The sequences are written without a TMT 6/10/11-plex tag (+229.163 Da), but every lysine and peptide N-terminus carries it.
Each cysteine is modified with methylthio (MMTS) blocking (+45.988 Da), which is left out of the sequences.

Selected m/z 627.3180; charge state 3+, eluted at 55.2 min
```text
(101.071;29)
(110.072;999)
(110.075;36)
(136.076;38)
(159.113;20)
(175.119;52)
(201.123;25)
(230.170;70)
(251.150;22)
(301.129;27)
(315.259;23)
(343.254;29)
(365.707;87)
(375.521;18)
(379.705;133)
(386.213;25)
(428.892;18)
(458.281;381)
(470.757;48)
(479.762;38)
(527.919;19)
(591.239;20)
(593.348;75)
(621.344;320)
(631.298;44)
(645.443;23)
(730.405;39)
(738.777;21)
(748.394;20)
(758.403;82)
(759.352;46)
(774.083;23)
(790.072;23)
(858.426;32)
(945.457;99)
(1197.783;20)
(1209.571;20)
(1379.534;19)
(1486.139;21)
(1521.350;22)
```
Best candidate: LDYHISVQNM[+15.9949]MQR
Confidence: 55%
Lower-ranked matches: LDYHISVQNMM[+15.9949]QR (confidence 40%)
The fragments leave the site open.
Peaks accounted for (top candidate): 110.072 is imm(H) | 458.281 is b(2)+ | 621.344 is b(3)+ | 379.705 is b(4)++ | 945.457 is y(8)-CH4SO+ | 758.403 is b(4)+ | 593.348 is a(3)+ | 230.170 is cleaved tag | 175.119 is y(1)+ | 470.757 is b(6)-H2O++ | 759.352 is y(6)-CH4SO+ | 631.298 is y(5)-CH4SO+ | 730.405 is a(4)+ | 136.076 is imm(Y) | 479.762 is b(6)++ | 858.426 is y(7)-CH4SO+ | 343.254 is b(1)+ | 101.071 is imm(Q) | 301.129 is internal-YH | 201.123 is internal-IS | 315.259 is a(1)+ | 251.150 is internal-HI

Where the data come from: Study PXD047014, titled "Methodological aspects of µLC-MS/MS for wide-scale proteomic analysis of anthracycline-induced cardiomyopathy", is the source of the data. Sampled organism(s): Oryctolagus cuniculus. Conditions of this sample: strain: New Zealand White; material: left ventricular myocardium; tmt channels: daunorubicin-treated and saline control, 3 animals each. The digest was prepared with trypsin. For these measurements the instrument was Q Exactive and fragmentation was done by HCD.